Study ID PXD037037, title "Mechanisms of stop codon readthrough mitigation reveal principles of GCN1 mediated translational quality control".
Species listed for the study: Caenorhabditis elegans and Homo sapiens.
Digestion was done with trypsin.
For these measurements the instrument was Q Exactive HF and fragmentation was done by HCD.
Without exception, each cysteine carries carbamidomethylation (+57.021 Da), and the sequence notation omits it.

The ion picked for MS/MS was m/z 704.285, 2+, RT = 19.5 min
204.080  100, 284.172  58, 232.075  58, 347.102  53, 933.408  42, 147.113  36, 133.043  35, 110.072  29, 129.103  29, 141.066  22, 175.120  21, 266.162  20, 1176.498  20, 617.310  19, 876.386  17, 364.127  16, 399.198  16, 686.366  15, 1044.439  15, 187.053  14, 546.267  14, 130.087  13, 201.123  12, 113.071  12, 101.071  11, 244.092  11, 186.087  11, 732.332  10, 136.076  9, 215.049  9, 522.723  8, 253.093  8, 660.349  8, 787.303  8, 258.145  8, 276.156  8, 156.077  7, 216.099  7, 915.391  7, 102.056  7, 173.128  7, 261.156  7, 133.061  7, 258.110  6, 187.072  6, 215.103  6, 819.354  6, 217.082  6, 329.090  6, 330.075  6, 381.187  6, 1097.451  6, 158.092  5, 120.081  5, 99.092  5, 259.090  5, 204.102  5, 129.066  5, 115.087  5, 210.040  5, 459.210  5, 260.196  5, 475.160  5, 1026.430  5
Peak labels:
147.11,y1 +K
284.17,y2 +H
399.20,y3 +D
546.27,y4 +F
617.31,y5 +A
732.33,y6 +D
876.39,y8 +GS
933.41,y9 +G
1176.50,y11 +DQ
232.08,b2 +CA
347.10,b3 +D
475.16,b4 +Q
129.10,y1-H2O
130.09,y1-NH3
266.16,y2-H2O
381.19,y3-H2O
915.39,y9-H2O
1044.44,y10-NH3
522.72,y10-NH3^2
329.09,b3-H2O
133.04,a1
204.08,a2
158.09,int. QG-CO
186.09,int. QG
187.07,int. AD
216.10,int. DQ-CO
244.09,int. DQ
253.09,int. DH
101.07,imm Q
110.07,imm H
120.08,imm F
Candidates, best first:
1. CADQGGSDAFDHK: 99%
Mods: only the fixed ones | Monoisotopic mass: 1406.5521 Da | Bonds covered: 10 of 12 | From protein: K Homology domain-containing protein (nova-1, A0A4V0ILI5) | Protein positions: 120-132 | Organism: Caenorhabditis elegans